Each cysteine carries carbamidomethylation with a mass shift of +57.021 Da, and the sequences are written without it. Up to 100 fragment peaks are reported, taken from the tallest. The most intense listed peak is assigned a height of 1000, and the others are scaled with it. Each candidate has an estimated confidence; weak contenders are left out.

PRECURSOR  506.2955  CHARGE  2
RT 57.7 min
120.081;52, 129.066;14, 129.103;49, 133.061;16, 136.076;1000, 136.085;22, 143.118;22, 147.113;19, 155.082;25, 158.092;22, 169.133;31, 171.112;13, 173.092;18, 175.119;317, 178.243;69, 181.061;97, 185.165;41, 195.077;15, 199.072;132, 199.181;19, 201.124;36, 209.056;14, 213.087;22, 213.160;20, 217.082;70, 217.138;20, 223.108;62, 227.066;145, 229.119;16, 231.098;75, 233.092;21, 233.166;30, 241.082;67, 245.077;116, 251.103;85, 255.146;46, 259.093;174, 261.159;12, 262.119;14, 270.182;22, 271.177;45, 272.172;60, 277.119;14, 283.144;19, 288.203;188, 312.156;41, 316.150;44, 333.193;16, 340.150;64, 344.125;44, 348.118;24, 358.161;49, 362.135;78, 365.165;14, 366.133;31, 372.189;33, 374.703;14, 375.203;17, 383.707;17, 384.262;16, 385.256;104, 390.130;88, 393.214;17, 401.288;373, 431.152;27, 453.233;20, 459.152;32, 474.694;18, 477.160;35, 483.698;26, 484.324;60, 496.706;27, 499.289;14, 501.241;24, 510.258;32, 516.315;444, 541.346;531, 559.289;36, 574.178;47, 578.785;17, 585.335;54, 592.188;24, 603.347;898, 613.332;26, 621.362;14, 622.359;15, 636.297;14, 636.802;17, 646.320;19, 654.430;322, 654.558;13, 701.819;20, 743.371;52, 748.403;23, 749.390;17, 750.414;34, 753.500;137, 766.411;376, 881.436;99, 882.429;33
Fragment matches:
y1+ +R	175.119
y2+ +P	272.172
y3+ +L	385.256
y4+ +V	484.324
y5+ +G	541.346
y5++	271.177
y6+ +L	654.430
y7+ +V	753.500
b2+ +EE	259.093
b3+ +V	358.161
y1-NH3+	158.092
y2-NH3+	255.146
b2-H2O+	241.082
b3-H2O+	340.150
b4-H2O+	453.233
b5-H2O+	510.258
a2+	231.098
internal VLG	270.182
Putative peptide: EEVLGVLPR (near certain)
Elemental formula: C45H78N12O14
Calculated monoisotopic mass: 1010.5760 Da
Intensity explained: 27%
Bond coverage: 7 of 8
Precursor neutral mass: 1010.576 Da
Order not shown by the fragments: none
Probable co-eluting peptide: EDYSDLIR/2 at m/z 505.74, with b2+ 245.077, y2+ 288.203, y3+ 401.288, y4+ 516.315, y5+ 603.347, y6+ 766.411, y7+ 881.436

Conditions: Organism: Moorella thermoacetica ATCC 39073. Digestion enzyme: trypsin. Instrument and fragmentation method: Orbitrap Fusion Lumos, HCD.